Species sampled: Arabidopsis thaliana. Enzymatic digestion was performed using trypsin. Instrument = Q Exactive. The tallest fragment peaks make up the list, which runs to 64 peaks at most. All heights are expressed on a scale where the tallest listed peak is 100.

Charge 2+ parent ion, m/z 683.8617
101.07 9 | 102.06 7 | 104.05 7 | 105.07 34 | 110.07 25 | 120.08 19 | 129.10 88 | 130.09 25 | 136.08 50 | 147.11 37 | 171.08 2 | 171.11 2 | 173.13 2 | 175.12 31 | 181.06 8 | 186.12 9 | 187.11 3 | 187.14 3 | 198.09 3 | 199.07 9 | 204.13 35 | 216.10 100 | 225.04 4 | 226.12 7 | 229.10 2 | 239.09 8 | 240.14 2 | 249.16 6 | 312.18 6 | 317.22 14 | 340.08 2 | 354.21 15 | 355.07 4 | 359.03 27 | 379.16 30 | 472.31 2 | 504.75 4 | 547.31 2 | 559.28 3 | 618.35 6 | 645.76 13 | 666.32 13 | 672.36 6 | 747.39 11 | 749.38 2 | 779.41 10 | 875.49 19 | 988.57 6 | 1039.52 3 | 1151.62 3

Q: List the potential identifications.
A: SQYIKEATELGK
Est. probability: 0.99

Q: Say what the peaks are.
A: 147.11: y1; 204.13: y2; 317.22: y3; 547.31: y5; 618.35: y6; 747.39: y7; 875.49: y8; 988.57: y9; 1151.62: y10; 216.10: b2; 379.16: b3; 749.38: b6; 129.10: y1-H2O; 130.09: y1-NH3; 186.12: y2-H2O; 187.11: y2-NH3; 198.09: b2-H2O; 199.07: b2-NH3; 171.11: internal-LG; 101.07: immonium Q; 102.06: immonium E; 136.08: immonium Y

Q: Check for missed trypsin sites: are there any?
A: Yes, 1; the enzyme did not cut after K5.

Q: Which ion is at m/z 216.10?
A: You are looking at b2 at m/z 216.10, which corresponds to the first 2 residues (SQ), charge 1+.